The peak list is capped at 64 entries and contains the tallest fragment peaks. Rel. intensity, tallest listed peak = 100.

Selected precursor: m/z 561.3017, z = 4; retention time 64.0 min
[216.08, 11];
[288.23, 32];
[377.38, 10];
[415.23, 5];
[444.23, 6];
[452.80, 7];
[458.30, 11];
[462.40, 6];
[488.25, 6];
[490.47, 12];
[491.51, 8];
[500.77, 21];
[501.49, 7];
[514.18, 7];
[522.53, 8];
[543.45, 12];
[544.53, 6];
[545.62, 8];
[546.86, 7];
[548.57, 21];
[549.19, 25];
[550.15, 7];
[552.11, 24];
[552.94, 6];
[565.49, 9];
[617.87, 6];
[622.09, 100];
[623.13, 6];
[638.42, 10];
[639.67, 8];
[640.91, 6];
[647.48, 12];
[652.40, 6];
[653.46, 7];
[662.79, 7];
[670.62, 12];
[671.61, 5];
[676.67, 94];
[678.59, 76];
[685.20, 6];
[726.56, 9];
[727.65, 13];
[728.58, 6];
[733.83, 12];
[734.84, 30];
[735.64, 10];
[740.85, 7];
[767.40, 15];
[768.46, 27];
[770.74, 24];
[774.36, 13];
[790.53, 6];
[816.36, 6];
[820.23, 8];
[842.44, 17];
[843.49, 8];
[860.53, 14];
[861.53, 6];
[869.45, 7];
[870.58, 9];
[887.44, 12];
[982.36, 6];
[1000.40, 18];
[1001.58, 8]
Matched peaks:
  622.09 y11(2+)
  676.67 y19(3+)
  678.59 y12(2+)
  288.23 y2
  734.84 y13(2+)
  770.74 y14(2+)
  500.77 b10(2+)
  1000.40 b10
  860.53 y16-18(2+)
  774.36 b8
  490.47 y13(3+)
  647.48 y18(3+)
  887.44 b9
  216.08 b2
  377.38 y10(3+)
  565.49 y10(2+)
  1001.58 b10 M+1
  653.46 y5
  790.53 y6
  488.25 b5-17
First choice: SQSDSVVAILIPNGAHHLDLR, 0.90
Molecular formula: C97H160N30O31 | Monoisotopic mass: 2241.1866 Da | Explained intensity: 55% | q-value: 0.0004 | Measured neutral mass: 2241.178 Da | Order taken from the database: S1-Q2, D4-V7, P12-A15, H17-D19, L20-R21

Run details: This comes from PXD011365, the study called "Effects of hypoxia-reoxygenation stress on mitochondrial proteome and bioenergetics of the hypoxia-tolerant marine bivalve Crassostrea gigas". Sample species: Magallana gigas. The sample: material: gill mitochondria. Proteolysis was carried out with trypsin. MS2 fragmentation method: CID. Fragments were measured at unit resolution, so match them within 0.5 m/z.